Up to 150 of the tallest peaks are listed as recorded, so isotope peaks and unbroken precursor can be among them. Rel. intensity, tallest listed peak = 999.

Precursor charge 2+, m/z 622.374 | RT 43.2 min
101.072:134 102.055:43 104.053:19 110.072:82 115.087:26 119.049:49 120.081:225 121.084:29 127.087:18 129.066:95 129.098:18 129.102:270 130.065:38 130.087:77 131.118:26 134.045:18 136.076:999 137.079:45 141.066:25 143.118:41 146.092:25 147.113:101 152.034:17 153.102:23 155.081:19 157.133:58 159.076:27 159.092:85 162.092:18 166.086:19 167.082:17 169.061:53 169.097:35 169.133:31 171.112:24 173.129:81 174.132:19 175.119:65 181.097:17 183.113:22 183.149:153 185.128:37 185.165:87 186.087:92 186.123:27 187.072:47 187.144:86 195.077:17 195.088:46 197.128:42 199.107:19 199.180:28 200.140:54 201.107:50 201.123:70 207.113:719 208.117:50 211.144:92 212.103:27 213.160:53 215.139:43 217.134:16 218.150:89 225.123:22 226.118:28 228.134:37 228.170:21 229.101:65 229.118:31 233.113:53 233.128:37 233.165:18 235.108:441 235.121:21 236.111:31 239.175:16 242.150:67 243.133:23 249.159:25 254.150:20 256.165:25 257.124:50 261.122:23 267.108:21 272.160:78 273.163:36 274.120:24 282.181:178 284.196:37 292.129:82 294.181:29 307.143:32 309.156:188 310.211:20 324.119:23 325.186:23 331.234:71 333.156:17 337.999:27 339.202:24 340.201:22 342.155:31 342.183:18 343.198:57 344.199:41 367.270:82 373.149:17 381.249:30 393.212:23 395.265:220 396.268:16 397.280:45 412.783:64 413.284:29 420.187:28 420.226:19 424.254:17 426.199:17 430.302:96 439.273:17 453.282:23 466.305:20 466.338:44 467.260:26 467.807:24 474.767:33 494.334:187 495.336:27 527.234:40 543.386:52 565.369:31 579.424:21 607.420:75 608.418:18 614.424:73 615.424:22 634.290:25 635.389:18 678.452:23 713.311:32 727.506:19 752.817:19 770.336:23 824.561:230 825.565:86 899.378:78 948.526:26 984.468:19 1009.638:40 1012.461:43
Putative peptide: YAGQPLAIVLAK (confidence 99%)
Mods: none | Molecular formula: C59H98N14O15 | Theoretical neutral mass: 1242.7336 Da | Matched intensity: 60% | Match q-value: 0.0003 | Measured neutral mass: 1242.733 Da
What each peak is: 101.07 imm. Q, 129.07 AG internal, 129.10 y1-H2O, 130.09 y1-NH3, 136.08 imm. Y, 137.08 imm. Y iso1, 147.11 y1, 157.13 LA-CO internal, 183.15 PL-CO internal, 185.13 LA internal, 185.17 IV-CO internal, 186.09 GQ internal, 200.14 y2-H2O, 201.12 y2-NH3, 207.11 a2, 208.12 a2 iso1, 211.14 PL internal, 213.16 IV internal, 218.15 y2, 226.12 QP internal, 235.11 b2, 236.11 b2 iso1, 257.12 AGQ internal, 274.12 b3-H2O, 282.18 PLA internal, 284.20 AIV internal, 292.13 b3, 331.23 y3, 339.20 QPL internal, 395.27 PLAI internal, 396.27 PLAI internal iso1, 397.28 LAIV internal, 412.78 y8²⁺, 413.28 y8²⁺ iso1, 420.19 b4, 430.30 y4, 494.33 PLAIV internal, 495.34 PLAIV internal iso1, 543.39 y5, 607.42 PLAIVL internal, 608.42 PLAIVL internal iso1, 614.42 y6, 615.42 y6 iso1, 727.51 y7, 824.56 y8, 825.57 y8 iso1, 1009.64 y10

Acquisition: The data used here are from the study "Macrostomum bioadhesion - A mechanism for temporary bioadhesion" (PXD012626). The sample is from Macrostomum lignano. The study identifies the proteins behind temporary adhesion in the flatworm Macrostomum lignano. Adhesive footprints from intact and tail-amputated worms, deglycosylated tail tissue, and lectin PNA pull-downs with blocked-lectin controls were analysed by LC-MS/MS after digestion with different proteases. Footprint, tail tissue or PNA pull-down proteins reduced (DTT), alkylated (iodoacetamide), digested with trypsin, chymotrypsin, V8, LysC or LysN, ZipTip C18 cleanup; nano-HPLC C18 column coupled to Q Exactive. The sample: strain: DV1. Digest: trypsin. Setup: Q Exactive, HCD.